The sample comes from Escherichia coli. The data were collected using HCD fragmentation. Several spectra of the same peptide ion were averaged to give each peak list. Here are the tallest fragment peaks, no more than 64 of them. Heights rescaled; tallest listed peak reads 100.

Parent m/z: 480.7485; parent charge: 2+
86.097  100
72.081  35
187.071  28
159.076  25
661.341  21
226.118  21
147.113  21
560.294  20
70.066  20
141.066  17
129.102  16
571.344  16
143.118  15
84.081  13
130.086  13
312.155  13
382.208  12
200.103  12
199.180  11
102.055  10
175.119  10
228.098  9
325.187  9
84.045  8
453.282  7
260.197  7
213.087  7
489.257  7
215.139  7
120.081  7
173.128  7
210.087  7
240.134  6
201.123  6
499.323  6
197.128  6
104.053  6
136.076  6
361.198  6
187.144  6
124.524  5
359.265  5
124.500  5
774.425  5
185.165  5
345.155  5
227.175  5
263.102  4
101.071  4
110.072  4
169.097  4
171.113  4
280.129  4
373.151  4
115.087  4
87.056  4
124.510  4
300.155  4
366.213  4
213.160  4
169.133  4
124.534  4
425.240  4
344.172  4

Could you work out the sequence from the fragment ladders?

Since the precursor at m/z 480.7485 has charge 2+, its neutral mass is 959.482 Da.

y series, read from the C-terminus, beginning at water plus a proton (19.018):
y1 175.119: +156.101 = R
y2 361.198: +186.079 = W
y3 489.257: +128.059 = Q
y4 560.294: +71.037 = A
y5 661.341: +101.047 = T
y6 774.425: +113.084 = L/I
Remainder from the last y ion to MH+: 186.06 = a gap that fits W, or A + D, or E + G (order open)

From the N-terminus, the b series, with one proton (1.007) as its origin:
b 187.071: +186.064 = a gap that fits W, or A + D, or E + G (order open)
b 300.155: +113.084 = L/I

The steps fix (186.064 Da)LTAQWR, where a mass stands for residues that they leave open. I and L are not distinguished.

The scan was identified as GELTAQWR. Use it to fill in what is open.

GE weighs 186.064, for the gap of 186.064.
The peptide's calculated mass is 959.482 Da.

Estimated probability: 0.99
Fragment assignments: 175.119 [y1]; 361.198 [y2]; 489.257 [y3]; 560.294 [y4]; 661.341 [y5]; 774.425 [y6]; 187.071 [b2]; 300.155 [b3]; 344.172 [y2-NH3]; 159.076 [a2]; 84.045 [Imm-E-H2O]; 86.097 [Imm-L/I]; 101.071 [Imm-Q]; 102.055 [Imm-E]